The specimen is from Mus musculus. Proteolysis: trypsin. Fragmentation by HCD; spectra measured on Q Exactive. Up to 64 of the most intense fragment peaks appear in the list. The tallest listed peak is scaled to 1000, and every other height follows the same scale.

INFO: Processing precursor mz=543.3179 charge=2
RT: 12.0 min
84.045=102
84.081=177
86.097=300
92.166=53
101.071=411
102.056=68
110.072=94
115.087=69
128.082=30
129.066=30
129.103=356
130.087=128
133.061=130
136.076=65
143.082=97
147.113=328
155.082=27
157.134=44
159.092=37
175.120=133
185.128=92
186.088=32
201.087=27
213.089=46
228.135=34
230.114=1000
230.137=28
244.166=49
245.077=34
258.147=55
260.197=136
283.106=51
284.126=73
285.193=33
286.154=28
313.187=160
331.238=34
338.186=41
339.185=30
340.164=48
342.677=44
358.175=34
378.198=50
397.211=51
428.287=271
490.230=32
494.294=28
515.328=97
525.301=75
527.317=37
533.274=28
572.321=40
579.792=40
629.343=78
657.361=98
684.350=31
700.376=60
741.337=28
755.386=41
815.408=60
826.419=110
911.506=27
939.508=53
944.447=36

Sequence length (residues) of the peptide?
Residues: 10.

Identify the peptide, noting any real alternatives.
1. EGIPKTEAIK | 95%

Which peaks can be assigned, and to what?
147.113 is y1, 260.197 is y2, 331.238 is y3, 397.211 is b4, 525.301 is b5, 755.386 is b7, 378.198 is b7^2, 826.419 is b8, 939.508 is b9, 129.103 is y1-18, 130.087 is y1-17, 102.056 is a1, 84.045 is imm(E-18), 84.081 is imm(K-17), 86.097 is imm(L/I)

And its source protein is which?
NADP-dependent malic enzyme, mitochondrial (Me3, Q8BMF3), residues 355 to 364.